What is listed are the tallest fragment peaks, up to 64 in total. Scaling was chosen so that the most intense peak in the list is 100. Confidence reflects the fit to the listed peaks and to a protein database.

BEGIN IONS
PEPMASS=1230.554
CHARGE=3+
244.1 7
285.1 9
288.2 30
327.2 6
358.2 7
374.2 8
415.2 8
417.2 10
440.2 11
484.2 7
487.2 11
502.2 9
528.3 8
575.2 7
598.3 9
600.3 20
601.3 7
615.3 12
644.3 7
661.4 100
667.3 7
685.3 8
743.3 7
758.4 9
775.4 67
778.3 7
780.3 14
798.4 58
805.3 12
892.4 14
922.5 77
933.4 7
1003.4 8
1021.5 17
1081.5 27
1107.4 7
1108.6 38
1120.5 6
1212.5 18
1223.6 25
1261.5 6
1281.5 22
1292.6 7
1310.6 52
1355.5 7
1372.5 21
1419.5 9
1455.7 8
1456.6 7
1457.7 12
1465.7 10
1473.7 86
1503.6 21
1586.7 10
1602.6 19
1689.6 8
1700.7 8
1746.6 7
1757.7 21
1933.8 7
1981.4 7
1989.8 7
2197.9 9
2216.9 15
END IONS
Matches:
1. LPTQC(+57.02)PTPGEMC(+57.02)MVSGWGNIYSDSVFNPFELR [99%]
Elemental formula: C162H241N41O50S4
Calculated mass: 3688.6459 Da
Share of listed intensity explained: 75%
Backbone bonds with an ion: 23 of 31
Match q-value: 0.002
Organism: Sparus aurata
Precursor neutral mass: 3688.640 Da
Order taken from the database: L1-Q4, P6-T7, P8-E10, P28-F29, L31-R32
Ion assignments:
288.2 → y2
417.2 → y3
661.4 → y5
775.4 → y6
922.5 → y7
1021.5 → y8
1108.6 → y9
1223.6 → y10
1310.6 → y11
1473.7 → y12
1586.7 → y13
1700.7 → y14
1757.7 → y15
440.2 → b4
600.3 → b5
798.4 → b7
1081.5 → b10
1212.5 → b11
1372.5 → b12
1503.6 → b13
1602.6 → b14
1689.6 → b15
1746.6 → b16
1989.8 → b18
2216.9 → b20
644.3 → y5-NH3
758.4 → y6-NH3
1003.4 → y8-H2O
1292.6 → y11-H2O
1455.7 → y12-H2O
780.3 → b7-H2O
1355.5 → b12-NH3
601.3 → b5 iso1

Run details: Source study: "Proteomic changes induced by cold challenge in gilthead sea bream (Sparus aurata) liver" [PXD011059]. The origin of the sample is Sparus aurata. The sample: material: liver (pool of three fish); time: t0 (start, 18 °C); medium: experimental feed formulation; setting: recirculating aquaculture system tanks; extract: urea/thiourea/CHAPS protein extract, filter-aided tryptic digest. Digestion was done with trypsin. Data were collected on Q-Tof Ultima. Fragment tolerance: 0.5 m/z.